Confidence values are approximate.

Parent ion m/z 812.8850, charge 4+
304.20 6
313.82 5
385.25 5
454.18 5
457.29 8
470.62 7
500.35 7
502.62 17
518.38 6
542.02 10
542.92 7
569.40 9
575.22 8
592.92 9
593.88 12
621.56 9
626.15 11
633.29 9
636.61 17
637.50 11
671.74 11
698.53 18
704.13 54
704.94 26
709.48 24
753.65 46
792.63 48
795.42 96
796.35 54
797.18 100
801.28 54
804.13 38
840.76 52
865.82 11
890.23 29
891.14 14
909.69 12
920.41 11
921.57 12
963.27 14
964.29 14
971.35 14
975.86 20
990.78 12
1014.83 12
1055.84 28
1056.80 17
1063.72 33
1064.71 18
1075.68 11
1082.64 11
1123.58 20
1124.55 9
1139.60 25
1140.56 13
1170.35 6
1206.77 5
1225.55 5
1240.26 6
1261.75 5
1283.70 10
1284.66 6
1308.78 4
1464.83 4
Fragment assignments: 385.25 y3 | 457.29 y8^2 | 592.92 y11^2 | 636.61 y12^2 | 753.65 y14^2 | 797.18 y15^2 | 840.76 y16^2 | 890.23 y17^2 | 593.88 y17^3 | 1055.84 y20^2 | 704.13 y20^3 | 1170.35 y22^2 | 1139.60 b9 | 1140.56 b9 13C
ID: [Acetyl]-SRTDM[Oxidation]FNNDPSFVSSPHSTGIPGSMRPLR
Certainty: 65%
Other candidates: another sequence or form, probability 35%

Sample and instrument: Taxon: Arabidopsis thaliana. The digest was prepared with trypsin. Instrument used: LTQ Orbitrap Velos. Fragments were measured at unit resolution, so match them within 0.5 m/z.